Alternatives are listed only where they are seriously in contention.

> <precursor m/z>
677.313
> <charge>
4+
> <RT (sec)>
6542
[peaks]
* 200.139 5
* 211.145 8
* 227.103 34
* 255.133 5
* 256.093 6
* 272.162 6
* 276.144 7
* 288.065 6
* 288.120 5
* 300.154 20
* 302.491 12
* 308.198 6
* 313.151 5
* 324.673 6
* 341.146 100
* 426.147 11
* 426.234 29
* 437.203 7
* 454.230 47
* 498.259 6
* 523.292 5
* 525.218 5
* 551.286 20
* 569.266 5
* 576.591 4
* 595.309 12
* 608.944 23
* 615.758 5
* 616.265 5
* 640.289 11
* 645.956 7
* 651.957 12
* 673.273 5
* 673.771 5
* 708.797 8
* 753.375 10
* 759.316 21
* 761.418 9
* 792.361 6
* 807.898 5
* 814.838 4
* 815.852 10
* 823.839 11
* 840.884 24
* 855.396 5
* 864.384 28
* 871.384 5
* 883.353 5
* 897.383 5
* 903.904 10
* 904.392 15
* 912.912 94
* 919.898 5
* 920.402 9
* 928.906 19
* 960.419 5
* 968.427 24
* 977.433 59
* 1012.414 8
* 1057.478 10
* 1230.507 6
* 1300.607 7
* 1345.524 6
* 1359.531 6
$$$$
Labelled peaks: 897.383 (y5); 1012.414 (y6); 1359.531 (y9); 823.839 (y12 2+); 928.906 (y14 2+); 977.433 (y15 2+); 651.957 (y15 3+); 300.154 (b3); 640.289 (b6); 753.375 (b7); 814.838 (y12-H2O 2+); 871.384 (y13-H2O 2+); 919.898 (y14-H2O 2+); 920.402 (y14-NH3 2+); 968.427 (y15-H2O 2+); 272.162 (a3); 288.120 (internal TAD); 308.198 (internal LPP); 341.146 (internal PEN); 454.230 (internal IPEN); 498.259 (internal PLTAD); 551.286 (internal PENLP); 595.309 (internal PPLTAD)
Peptide call: DAIPENLPPLTADFAEDKDVC(gsh)K
How sure: 35%
Measured neutral mass: 2705.223 Da

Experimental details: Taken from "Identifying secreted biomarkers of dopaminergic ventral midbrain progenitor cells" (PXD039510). The biological source of the sample is Homo sapiens. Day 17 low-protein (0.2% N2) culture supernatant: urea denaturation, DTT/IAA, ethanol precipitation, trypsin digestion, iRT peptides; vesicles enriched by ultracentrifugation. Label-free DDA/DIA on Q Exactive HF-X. The sample: method: label-free LC-MS/MS, Q Exactive HF-X. Digestion: trypsin. The data were collected using HCD fragmentation.